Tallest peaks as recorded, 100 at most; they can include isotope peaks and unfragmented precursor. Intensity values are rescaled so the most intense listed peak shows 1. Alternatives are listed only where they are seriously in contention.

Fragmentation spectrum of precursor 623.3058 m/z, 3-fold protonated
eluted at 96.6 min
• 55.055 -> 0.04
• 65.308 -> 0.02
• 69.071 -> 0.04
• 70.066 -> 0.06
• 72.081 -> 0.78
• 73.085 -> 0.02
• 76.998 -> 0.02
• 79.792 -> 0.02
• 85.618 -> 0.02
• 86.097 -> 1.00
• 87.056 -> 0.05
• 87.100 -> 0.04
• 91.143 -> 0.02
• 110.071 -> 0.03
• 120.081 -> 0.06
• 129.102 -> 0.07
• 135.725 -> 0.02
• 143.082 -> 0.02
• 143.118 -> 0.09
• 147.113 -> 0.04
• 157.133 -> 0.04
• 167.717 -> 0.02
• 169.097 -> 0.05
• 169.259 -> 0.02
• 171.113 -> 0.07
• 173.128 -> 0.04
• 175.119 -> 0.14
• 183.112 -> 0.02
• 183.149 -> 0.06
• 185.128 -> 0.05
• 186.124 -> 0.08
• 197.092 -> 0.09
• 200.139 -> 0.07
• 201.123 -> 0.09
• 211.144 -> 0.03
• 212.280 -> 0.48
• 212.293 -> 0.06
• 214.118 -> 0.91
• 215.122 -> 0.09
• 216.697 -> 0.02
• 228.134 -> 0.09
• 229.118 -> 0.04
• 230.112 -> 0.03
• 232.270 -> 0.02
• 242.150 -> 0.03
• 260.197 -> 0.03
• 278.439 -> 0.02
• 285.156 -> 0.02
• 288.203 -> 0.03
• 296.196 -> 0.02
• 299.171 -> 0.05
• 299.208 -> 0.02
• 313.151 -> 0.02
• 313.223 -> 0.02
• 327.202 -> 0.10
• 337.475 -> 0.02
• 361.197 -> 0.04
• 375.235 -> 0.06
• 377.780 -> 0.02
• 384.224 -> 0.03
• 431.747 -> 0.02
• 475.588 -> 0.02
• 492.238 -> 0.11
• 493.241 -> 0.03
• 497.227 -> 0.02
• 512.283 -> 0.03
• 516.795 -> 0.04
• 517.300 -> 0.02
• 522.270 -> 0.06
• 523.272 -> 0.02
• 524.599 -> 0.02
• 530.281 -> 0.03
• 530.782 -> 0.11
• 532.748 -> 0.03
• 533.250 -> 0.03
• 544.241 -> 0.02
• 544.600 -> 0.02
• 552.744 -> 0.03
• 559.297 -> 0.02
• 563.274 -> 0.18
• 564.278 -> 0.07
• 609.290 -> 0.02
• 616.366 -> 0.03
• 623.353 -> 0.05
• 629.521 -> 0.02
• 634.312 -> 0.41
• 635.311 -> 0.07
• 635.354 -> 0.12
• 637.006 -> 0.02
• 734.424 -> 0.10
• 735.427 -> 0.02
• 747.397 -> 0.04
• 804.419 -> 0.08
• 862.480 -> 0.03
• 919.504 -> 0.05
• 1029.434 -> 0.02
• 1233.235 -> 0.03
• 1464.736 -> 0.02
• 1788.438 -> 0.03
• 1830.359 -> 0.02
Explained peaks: 72.081 immonium V, 73.085 immonium V 13C, 86.097 immonium L/I, 87.056 immonium N, 87.100 immonium L/I 13C, 110.071 immonium H, 143.082 int. AA, 143.118 int. GI-28, 157.133 int. IA-28, 171.113 int. GI, 175.119 y1, 185.128 int. IA, 186.124 a2, 197.092 b2-17, 200.139 int. LN-28, 214.118 b2, 215.122 b2 13C, 228.134 int. LN, 242.150 int. AGI, 361.197 y2, 492.238 y3, 493.241 y3 13C, 497.227 b8(2+), 532.748 b9(2+), 533.250 b9(2+) 13C, 552.744 b10-17(2+), 563.274 y4, 564.278 y4 13C, 609.290 b11-17(2+), 634.312 y5, 635.311 y5 13C, 747.397 y6, 804.419 y7
Candidate: VNDWHLNNAGIAAMWR - confident, 99%
Modified residues: none; Chemical formula: C83H122N26O22S; Monoisotopic mass: 1866.8948 Da; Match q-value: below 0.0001; Measured neutral mass: 1866.896 Da

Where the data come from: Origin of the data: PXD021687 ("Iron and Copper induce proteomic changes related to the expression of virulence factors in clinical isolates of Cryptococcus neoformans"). Taxonomy: Cryptococcus neoformans VNI. Recorded for this sample: strain: clinical isolate 2807 (VNI); material: cytoplasmic protein extract of yeast cells; medium: minimal medium. Protease for the digest: trypsin. Instrument of acquisition: Q Exactive HF.